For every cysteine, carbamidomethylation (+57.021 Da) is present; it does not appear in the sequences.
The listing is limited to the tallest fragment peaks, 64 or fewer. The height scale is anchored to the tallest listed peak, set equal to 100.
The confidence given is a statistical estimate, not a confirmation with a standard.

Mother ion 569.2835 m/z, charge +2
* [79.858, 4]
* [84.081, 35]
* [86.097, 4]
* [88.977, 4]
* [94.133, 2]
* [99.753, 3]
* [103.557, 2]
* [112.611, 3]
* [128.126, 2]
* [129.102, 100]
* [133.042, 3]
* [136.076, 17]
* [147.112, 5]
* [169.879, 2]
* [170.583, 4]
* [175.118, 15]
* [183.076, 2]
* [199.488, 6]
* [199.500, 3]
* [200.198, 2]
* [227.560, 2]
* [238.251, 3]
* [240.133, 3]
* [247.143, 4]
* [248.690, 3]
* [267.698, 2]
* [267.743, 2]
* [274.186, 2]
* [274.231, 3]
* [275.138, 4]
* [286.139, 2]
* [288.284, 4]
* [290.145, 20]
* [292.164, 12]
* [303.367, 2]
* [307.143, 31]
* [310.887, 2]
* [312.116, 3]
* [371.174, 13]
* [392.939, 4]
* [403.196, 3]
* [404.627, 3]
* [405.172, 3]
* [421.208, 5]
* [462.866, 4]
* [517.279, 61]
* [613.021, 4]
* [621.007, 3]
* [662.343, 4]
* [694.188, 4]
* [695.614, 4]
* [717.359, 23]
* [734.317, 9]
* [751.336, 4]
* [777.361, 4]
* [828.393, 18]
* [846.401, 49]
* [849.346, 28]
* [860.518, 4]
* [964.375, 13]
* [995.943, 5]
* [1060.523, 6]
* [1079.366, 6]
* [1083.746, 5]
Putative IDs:
#1 YKEAEPLCK (confidence 0.99)
Mods: only the fixed ones; Error: -1.0 ppm; Share of listed intensity explained: 63%; Backbone bonds with an ion: 5 of 8; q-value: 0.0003; Measured neutral mass: 1136.552 Da; Residues the ladder does not order: Y1-K2, A4-E5, P6-L7
Assignments:
mz,ion
147.112,y1 +K
307.143,y2 +C
517.279,y4 +PL
717.359,y6 +AE
846.401,y7 +E
292.164,b2 +YK
421.208,b3 +E
129.102,y1-H2O
828.393,y7-H2O
275.138,b2-NH3
403.196,b3-H2O
371.174,int PLC
84.081,imm(K-NH3)
86.097,imm(L/I)
133.042,imm(C(cam))
136.076,imm(Y)

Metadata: The sample was obtained from Schistosoma mansoni. The sample: material: esophageal fragment of adult worm; time: adult, 45 days after mouse infection. Protein cleavage by trypsin. For these measurements the instrument was Q Exactive HF.